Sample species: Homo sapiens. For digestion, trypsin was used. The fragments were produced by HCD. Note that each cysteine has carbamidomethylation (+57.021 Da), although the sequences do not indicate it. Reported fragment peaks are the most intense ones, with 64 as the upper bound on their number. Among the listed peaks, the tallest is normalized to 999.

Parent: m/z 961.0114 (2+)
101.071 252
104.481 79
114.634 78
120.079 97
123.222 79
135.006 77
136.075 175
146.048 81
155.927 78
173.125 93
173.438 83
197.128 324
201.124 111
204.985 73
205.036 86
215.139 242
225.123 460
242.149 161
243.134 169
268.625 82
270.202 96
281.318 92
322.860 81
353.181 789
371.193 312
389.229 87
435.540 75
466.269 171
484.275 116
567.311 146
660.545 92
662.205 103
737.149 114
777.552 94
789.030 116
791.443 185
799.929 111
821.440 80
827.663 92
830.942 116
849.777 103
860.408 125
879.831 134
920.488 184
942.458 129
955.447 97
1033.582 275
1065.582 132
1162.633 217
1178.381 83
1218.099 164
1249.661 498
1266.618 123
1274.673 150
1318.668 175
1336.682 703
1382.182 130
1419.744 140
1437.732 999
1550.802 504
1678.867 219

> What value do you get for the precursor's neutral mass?
The expression (m/z − 1.00728) × 2 evaluates to 1920.008 Da.

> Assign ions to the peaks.
1437.73 [y13], 353.18 [b3-H2O], 1336.68 [y12], 1550.80 [y14], 1249.66 [y11], 225.12 [b2-H2O], 371.19 [b3], 1033.58 [y9], 101.07 [immonium Q], 215.14 [a2], 1678.87 [y15], 1162.63 [y10], 791.44 [y7], 920.49 [y8], 1318.67 [y12-H2O], 466.27 [b4-H2O], 243.13 [b2], 242.15 [int(QL)], 567.31 [b5-H2O], 1419.74 [y13-H2O], 830.94 [y15-H2O 2+], 484.28 [b4]

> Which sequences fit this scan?
[+42.0106]-TVQLTSSELESTLETLK - very likely, 90%

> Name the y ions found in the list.
y7, y8, y9, y10, y11, y12, y13, y14 and y15.